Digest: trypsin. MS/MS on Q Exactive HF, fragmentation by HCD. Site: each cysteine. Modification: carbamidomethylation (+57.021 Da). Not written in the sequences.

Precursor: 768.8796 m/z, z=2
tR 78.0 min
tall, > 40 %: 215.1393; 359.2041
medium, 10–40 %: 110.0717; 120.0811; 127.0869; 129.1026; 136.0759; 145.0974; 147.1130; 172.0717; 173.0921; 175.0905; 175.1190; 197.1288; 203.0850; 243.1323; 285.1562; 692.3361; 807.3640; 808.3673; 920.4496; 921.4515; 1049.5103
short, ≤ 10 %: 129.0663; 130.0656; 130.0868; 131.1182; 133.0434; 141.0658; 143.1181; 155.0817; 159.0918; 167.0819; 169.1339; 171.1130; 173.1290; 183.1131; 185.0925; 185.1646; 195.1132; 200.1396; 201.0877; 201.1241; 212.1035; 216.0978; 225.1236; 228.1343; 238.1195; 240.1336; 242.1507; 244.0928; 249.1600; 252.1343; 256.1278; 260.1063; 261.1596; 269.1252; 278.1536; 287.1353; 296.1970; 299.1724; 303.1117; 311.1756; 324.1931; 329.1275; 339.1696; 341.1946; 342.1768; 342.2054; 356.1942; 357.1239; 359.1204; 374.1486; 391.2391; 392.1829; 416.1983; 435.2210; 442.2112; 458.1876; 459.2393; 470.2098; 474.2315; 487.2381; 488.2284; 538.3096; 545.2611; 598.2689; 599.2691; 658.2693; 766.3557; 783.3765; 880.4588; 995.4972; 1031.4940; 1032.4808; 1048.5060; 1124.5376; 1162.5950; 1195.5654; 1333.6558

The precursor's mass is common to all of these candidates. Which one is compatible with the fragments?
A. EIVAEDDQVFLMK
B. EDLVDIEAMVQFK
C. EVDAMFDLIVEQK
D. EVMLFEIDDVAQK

Option A.

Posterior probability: 99%
What each peak is: 147.1130: y_1; 278.1536: y_2; 391.2391: y_3; 538.3096: y_4; 880.4588: y_7; 995.4972: y_8; 1124.5376: y_9; 1195.5654: y_10; 243.1323: b_2; 342.2054: b_3; 129.1026: y_1-H2O; 130.0868: y_1-NH3; 225.1236: b_2-H2O; 324.1931: b_3-H2O; 215.1393: a_2; 120.0811: immonium F
Looks chimeric with: AMGNLQIDFADPSR (2+), giving 175.1190: y_1; 203.0850: b_2; 260.1063: b_3; 359.2041: y_3; 374.1486: b_4; 474.2315: y_4; 487.2381: b_5; 692.3361: y_6; 807.3640: y_7; 920.4496: y_8; 1048.5060: y_9